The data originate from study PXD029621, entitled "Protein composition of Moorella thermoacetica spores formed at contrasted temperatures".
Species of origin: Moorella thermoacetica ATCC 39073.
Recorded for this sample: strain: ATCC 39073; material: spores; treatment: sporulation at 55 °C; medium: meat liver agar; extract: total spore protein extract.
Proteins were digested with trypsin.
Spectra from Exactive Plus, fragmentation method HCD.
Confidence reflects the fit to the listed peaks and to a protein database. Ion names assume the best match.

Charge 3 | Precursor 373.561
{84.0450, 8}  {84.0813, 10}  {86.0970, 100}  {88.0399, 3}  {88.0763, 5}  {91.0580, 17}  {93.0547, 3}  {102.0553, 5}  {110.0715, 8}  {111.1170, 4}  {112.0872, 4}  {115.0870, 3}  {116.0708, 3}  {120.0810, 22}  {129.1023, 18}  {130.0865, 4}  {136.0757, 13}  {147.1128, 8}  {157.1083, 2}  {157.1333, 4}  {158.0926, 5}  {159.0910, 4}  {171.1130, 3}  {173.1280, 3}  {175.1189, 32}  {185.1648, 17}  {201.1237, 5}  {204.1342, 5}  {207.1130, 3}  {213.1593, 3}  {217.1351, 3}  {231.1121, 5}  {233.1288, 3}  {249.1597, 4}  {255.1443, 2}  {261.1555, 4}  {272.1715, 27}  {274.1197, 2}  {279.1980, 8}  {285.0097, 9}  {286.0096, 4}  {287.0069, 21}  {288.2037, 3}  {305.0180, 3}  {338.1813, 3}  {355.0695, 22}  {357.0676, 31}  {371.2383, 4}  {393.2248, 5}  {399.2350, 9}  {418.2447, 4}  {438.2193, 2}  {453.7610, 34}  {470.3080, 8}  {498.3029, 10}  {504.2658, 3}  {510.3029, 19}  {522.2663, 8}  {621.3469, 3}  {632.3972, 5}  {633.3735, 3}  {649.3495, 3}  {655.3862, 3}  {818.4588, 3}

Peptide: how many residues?
A total of 9 residues.

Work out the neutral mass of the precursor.
The calculation (m/z − 1.00728) × 3 returns 1117.661 Da.

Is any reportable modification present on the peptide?
No.

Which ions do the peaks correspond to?
175.1189  y1 +R
288.2037  y2 +I
279.1980  y4++ +RL
418.2447  y6++ +YD
453.7610  y7++ +A
510.3029  y8++ +L
213.1593  b2 +VL
157.1083  y1-H2O
158.0926  y1-NH3
655.3862  y5-NH3
818.4588  y6-NH3
185.1648  a2
86.0970  Imm-L/I
88.0399  Imm-D
112.0872  Imm-R-NH3
136.0757  Imm-Y

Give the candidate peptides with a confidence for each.
VLAYDRLIR (0.99)
Apparently also in the isolation window: RLEVVEAFR/3 at m/z 373.55, with y3 393.2248, b3 399.2350, b4 498.3029, y4 522.2663